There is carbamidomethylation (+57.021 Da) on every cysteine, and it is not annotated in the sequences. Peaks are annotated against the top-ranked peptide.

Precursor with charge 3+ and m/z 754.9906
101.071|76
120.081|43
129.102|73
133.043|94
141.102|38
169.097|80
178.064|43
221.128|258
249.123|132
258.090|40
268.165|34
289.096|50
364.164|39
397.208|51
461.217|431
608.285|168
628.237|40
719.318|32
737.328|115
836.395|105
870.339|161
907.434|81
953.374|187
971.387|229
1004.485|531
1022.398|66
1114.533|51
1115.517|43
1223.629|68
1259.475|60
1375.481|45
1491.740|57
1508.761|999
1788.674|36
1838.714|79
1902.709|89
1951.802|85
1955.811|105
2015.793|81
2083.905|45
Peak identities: 364.164 -> y_3 +CGK, 461.217 -> y_4 +P, 608.285 -> y_5 +F, 737.328 -> y_6 +E, 836.395 -> y_7 +V, 907.434 -> y_8 +A, 1004.485 -> y_9 +P, 628.237 -> b_5, 870.339 -> b_7 +QN, 971.387 -> b_8 +T, 1259.475 -> b_10 +CQ, 129.102 -> y_1-H2O, 719.318 -> y_6-H2O, 1114.533 -> y_10-H2O, 1115.517 -> y_10-NH3, 953.374 -> b_8-H2O, 141.102 -> internal PA-CO, 169.097 -> internal PA, 258.090 -> internal PC, 268.165 -> internal PAV, 289.096 -> internal CQ, 397.208 -> internal PAVE, 101.071 -> immonium Q, 120.081 -> immonium F, 133.043 -> immonium C(cam)
Top hit: M[Oxidation]LHDDQNTCQPAVEFPCGK
Estimated probability: 0.70
Could also be: MLH[Oxidation]DDQNTCQPAVEFPCGK (confidence 0.30)
Localization is not certain.
Precursor neutral mass: 2261.950 Da

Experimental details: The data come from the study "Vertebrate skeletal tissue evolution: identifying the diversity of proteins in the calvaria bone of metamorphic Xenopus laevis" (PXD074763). Biological source: Xenopus laevis. Protein cleavage by trypsin. MS instrument: Q Exactive HF-X. Fragment m/z values are singly charged equivalents where a charge could be assigned, and as recorded otherwise.